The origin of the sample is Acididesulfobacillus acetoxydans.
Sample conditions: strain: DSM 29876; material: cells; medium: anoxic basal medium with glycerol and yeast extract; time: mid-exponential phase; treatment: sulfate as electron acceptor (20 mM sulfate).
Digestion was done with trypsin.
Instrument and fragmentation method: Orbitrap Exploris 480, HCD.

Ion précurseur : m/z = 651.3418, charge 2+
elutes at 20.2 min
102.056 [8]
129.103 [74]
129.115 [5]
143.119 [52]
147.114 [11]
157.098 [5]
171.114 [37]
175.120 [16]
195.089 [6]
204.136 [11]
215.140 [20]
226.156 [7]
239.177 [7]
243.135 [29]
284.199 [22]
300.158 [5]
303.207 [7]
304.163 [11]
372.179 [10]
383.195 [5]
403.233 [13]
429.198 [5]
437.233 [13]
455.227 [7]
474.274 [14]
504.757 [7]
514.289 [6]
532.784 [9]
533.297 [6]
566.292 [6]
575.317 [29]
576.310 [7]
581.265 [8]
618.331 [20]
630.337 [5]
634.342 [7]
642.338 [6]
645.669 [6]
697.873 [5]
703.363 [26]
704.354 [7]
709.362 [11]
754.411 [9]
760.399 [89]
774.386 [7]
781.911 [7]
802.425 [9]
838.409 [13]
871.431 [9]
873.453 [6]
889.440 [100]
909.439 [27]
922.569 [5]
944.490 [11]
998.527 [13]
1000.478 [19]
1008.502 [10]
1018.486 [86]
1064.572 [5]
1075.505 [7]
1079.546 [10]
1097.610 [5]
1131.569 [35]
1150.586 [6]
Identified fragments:
889.440 → y8
760.399 → y7
1018.486 → y9
143.119 → a2
171.114 → b2
1131.569 → y10
243.135 → LE internal
575.317 → y5
284.199 → b3
215.140 → LE-CO internal
1000.478 → y9-H2O
175.120 → y1
474.274 → y4
403.233 → y3
998.527 → b10
709.362 → b7-H2O
304.163 → y2
372.179 → LEE internal
871.431 → y8-H2O
102.056 → imm. E
566.292 → y10²⁺
642.338 → prec-H2O²⁺
300.158 → AVE internal
129.115 → imm. R
429.198 → LEEG internal
Putative peptide: GILEEGQTAVER
Estimated confidence: 99%
Lower-ranked matches: none in contention
Calculated monoisotopic mass: 1300.6623 Da | Matched intensity: 62% | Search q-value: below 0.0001 | Source protein: Oligopeptidase F (DEACI_1797, A0A8S0WN92)
Another precursor seems to contribute: M[Oxidation]NKAELVAAVAEKTDMSK, charge 3, m/z 651.34; its peaks: y1 147.114, y5 581.265, b8 873.453, y8 909.439, b9 944.490, y9 1008.502, y10 1079.546, y11 1150.586